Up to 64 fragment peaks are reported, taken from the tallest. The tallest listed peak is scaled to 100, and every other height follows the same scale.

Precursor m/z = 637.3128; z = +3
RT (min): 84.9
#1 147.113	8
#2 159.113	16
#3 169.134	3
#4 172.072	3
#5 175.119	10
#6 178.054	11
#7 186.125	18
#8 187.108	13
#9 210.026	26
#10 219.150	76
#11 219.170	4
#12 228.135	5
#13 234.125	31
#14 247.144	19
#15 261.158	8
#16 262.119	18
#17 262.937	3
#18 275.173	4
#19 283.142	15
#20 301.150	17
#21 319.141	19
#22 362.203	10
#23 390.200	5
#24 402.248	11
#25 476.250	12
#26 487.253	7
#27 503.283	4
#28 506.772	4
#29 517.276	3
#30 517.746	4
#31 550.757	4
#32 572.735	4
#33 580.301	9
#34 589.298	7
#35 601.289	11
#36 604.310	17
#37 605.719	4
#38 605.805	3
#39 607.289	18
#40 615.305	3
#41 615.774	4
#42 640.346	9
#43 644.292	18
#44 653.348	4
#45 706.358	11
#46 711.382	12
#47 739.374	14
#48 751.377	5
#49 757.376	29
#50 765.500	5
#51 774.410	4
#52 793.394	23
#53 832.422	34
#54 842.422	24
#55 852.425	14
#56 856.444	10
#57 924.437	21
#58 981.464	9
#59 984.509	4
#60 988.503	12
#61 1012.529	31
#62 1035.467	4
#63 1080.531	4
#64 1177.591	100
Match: FVSVDGQPVETFSDVQR (prob. 99%)
Modified residues: none | Error: -2.7 ppm | Bond coverage: 10 of 16 | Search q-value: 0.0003 | Observed mass: 1908.917 Da | Order not fixed by the main ion series: F1-V2, S3-Q7, V15-Q16
Annotated peaks:
y1	175.119
y3	402.248
y4	517.276
y5	604.310
y6	751.377
y7	852.425
y8	981.464
y9	1080.531
y10	1177.591
y10++	589.298
b2	247.144
y10-H2O++	580.301
a2	219.150
internal GQP	283.142
Probable co-eluting peptide: GVKEDDIVQMSVMNTNK, charge 3, m/z 636.65; its peaks: y1 147.113, y2 261.158, y3 362.203, y4 476.250, y5 607.289, b6 644.292, y6 706.358, b7 757.376, y7 793.394, b8 856.444, y8 924.437, b9 984.509

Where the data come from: Digestion enzyme: trypsin. Instrument: Q Exactive.